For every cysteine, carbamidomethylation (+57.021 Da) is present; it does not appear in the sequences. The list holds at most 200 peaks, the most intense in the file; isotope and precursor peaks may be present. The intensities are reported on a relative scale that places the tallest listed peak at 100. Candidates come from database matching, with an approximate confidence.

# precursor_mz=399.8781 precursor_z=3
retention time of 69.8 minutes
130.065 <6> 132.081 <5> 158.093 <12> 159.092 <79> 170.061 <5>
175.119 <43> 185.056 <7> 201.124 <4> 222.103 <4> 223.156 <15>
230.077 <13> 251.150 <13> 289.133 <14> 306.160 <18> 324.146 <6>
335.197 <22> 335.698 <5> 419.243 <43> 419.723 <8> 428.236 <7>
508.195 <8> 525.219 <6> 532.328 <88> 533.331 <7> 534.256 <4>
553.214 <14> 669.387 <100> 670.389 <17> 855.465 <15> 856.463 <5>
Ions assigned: 669.387: y5 | 532.328: y4 | 159.092: imm(W) | 419.243: y3 | 175.119: y1 | 335.197: y5++ | 306.160: y2 | 670.389: y5 13C | 855.465: y6 | 223.156: internal HI-CO | 553.214: internal DNWH | 289.133: y2-NH3 | 251.150: internal HI | 230.077: internal DN | 158.093: y1-NH3 | 419.723: y6-NH3++ | 428.236: y6++ | 533.331: y4 13C | 324.146: internal WH | 335.698: y5++ 13C | 856.463: y6 13C | 201.124: a2 | 534.256: y8-NH3++
Rank 1: IDNWHILMR [99%]
Modified residues: none | Monoisotopic mass: 1196.6124 Da | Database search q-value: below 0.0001

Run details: Source species: Cajanus cajan. Experimental condition: material: leaf. Proteolytic enzyme: trypsin. Recorded on Q Exactive HF.